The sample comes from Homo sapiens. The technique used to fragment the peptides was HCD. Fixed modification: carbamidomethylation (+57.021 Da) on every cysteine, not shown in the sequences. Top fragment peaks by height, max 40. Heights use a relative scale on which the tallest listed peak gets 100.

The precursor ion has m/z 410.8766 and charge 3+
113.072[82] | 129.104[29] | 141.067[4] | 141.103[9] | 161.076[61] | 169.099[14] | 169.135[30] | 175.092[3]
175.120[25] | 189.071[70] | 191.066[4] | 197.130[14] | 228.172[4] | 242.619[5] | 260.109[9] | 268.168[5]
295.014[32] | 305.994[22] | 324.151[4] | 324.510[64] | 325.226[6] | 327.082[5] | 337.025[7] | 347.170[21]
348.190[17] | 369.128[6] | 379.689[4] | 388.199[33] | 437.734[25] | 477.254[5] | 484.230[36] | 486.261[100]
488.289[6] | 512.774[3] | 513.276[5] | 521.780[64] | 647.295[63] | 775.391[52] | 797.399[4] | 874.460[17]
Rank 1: GMAPVKYHGDR, probability 99%
Error: +8.5 ppm
Share of listed intensity explained: 79%
Protein match: DnaJ homolog subfamily C member 10 (DNAJC10, Q8IXB1)
Measured neutral mass: 1229.608 Da
Residues whose order the peaks leave open: G1-M2, G9-D10
Matched peaks:
ion	m/z
y_1	175.120
y_3	347.170
y_4	484.230
y_4++	242.619
y_5	647.295
y_5++	324.151
y_6	775.391
y_6++	388.199
y_7	874.460
y_7++	437.734
y_8++	486.261
y_8+++	324.510
y_9++	521.780
y_9+++	348.190
b_2	189.071
b_3	260.109
y_6-NH3++	379.689
y_8-H2O++	477.254
y_9-H2O++	512.774
a_2	161.076
int(AP-CO)	141.103
int(AP)	169.099
int(PV-CO)	169.135
int(PV)	197.130
int(VK)	228.172
int(APV)	268.168
int(PVK)	325.226
int(PVKY)	488.289